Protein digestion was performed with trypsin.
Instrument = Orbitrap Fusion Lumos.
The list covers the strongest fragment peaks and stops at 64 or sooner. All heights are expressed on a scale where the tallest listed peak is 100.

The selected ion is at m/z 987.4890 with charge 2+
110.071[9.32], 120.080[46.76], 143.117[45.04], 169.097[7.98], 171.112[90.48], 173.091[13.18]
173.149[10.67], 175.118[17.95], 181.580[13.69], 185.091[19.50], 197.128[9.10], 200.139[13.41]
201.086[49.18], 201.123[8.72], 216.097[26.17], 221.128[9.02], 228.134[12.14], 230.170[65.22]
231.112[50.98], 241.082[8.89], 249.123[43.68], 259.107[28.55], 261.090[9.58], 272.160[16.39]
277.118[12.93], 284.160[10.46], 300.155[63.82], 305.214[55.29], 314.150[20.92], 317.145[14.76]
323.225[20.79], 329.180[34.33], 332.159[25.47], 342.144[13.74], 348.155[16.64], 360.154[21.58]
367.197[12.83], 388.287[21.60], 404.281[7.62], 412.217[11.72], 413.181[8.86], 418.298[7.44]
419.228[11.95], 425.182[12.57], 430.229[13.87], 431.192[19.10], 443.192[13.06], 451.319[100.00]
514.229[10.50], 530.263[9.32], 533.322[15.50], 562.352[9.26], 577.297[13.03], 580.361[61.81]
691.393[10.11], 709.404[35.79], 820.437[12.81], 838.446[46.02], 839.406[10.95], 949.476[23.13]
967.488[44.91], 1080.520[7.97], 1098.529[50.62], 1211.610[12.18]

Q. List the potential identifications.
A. VAEFTTNLMEEEEK(tmtpro)
Conf.: near certain

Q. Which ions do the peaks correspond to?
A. imm(F) 120.080 | a2 143.117 | b2 171.112 | AE-CO internal 173.091 | NL-CO internal 200.139 | AE internal 201.086 | TN internal 216.097 | FT-CO internal 221.128 | NL internal 228.134 | FT-H2O internal 231.112 | FT internal 249.123 | EF-H2O internal 259.107 | ME internal 261.090 | a3 272.160 | EF internal 277.118 | b3 300.155 | cleaved tag 305.214 | TTN internal 317.145 | TNL internal 329.180 | AEF internal 348.155 | TTNL internal 430.229 | y1 451.319 | b5-H2O 530.263 | y2-H2O 562.352 | y2 580.361 | y3-H2O 691.393 | y3 709.404 | y4-H2O 820.437 | y4 838.446 | y5-H2O 949.476 | y5 967.488 | y6-H2O 1080.520 | y6 1098.529 | y7 1211.610

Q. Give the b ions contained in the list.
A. b2 and b3.